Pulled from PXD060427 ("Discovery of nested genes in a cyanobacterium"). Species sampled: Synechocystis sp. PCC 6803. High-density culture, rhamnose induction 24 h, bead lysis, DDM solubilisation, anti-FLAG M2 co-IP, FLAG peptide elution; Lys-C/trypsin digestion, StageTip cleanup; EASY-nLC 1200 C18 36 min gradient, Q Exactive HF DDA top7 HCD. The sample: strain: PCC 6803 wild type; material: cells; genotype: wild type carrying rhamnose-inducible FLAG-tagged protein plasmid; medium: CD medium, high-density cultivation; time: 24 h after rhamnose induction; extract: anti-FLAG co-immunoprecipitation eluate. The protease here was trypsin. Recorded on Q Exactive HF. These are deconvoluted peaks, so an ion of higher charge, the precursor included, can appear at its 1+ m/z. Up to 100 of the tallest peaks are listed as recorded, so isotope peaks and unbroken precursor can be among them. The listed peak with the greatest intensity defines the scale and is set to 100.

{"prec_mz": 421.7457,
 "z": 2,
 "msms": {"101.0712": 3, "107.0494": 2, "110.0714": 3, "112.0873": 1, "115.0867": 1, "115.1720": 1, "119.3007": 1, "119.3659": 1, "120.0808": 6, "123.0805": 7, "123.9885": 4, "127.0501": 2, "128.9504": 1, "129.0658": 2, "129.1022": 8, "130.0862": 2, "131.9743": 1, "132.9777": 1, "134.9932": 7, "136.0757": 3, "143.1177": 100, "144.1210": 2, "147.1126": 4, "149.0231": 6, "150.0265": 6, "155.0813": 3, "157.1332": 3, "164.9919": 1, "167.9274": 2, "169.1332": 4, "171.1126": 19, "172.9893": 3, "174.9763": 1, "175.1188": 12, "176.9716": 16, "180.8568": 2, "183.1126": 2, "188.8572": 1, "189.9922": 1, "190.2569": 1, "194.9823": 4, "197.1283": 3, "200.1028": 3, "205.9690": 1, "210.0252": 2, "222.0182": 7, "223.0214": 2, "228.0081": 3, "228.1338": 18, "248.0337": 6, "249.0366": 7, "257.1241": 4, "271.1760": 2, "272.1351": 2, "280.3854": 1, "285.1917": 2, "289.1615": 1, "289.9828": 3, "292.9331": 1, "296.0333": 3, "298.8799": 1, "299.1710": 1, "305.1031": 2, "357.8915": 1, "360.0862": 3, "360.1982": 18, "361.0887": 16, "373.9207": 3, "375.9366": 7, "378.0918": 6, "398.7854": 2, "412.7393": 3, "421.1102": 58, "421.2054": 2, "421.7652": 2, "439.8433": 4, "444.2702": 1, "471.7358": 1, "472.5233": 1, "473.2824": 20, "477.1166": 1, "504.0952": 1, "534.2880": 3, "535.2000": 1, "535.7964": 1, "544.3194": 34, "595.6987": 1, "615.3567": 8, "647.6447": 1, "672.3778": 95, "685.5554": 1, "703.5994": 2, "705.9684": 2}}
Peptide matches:
1) GIGAAIANR, very high, 99%
Modified residues: none | Formula: C35H63N13O11 | Calculated mass: 841.4770 Da | Cleavages seen: 7 of 8 | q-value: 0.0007 | Protein's organism: Synechocystis sp. | Observed mass: 841.477 Da | Residues whose order the peaks leave open: G1-I2
Fragment matches:
m/z 101.0712: int. GA-CO
m/z 112.0873: R-NH3 immonium
m/z 129.0658: int. GA
m/z 143.1177: a2
m/z 144.1210: a2 isotope
m/z 171.1126: b2
m/z 175.1188: y1
m/z 200.1028: int. GAA
m/z 228.1338: b3
m/z 271.1760: a4
m/z 272.1351: y2-NH3
m/z 289.1615: y2
m/z 299.1710: b4
m/z 360.1982: y3
m/z 412.7393: prec-H2O^2
m/z 473.2824: y4
m/z 544.3194: y5
m/z 615.3567: y6
m/z 672.3778: y7